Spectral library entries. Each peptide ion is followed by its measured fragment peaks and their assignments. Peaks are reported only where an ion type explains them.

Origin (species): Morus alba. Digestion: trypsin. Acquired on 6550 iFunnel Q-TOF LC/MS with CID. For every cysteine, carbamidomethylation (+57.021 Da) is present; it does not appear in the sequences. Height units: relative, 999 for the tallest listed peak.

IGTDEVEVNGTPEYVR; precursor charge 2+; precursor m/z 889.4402
171.112   218 "b2";
175.118   822 "y1";
274.183   428 "y2";
328.150   256 "int(TPE)";
328.185   230 "int(VEV)";
369.177   260 "b4-18";
498.210   240 "b5-18";
615.300   205 "b6";
663.343   999 "y5";
744.331   372 "b7";
764.396   249 "y6";
795.379   158 "y14-18^2";
821.418   264 "y7";
843.403   543 "b8";
880.414   500 "precursor-18^2";
935.462   553 "y8";
1034.535   211 "y9";
1097.501   176 "b11-18";
1115.513   235 "b11";
1163.561   251 "y10";
1262.649   211 "y11"
Confidence: confident, 99%

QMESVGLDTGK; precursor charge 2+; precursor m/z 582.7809
72.082   190 "imm(V)";
147.109   218 "y1";
204.133   218 "y2";
232.111   243 "a2";
243.083   279 "b2-17";
260.106   240 "b2";
305.180   406 "y3";
420.213   191 "y4";
458.162   175 "b4-18";
573.773   999 "precursor-18^2";
590.309   597 "y6";
689.376   209 "y7";
776.423   360 "y8";
887.445   155 "y9-18";
905.452   348 "y9";
1018.435   144 "b10"
Confidence: confident, 99%

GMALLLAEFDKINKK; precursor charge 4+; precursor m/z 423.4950
84.044   125 "imm(E-18)";
84.079   140 "imm(K-17)";
86.095   999 "imm(L/I)";
189.070   114 "b2";
201.083   95 "int(AE)";
260.102   144 "b3";
275.204   105 "y2";
364.868   102 "y9^3";
402.573   172 "y10^3";
446.763   303 "y7^2";
502.287   119 "y8-18^2";
511.287   228 "y8^2";
546.806   413 "y9^2";
603.343   220 "y10^2";
603.842   295 "y10^2 iso1";
659.890   338 "y11^2";
892.518   93 "y7"
Confidence: confident, 99%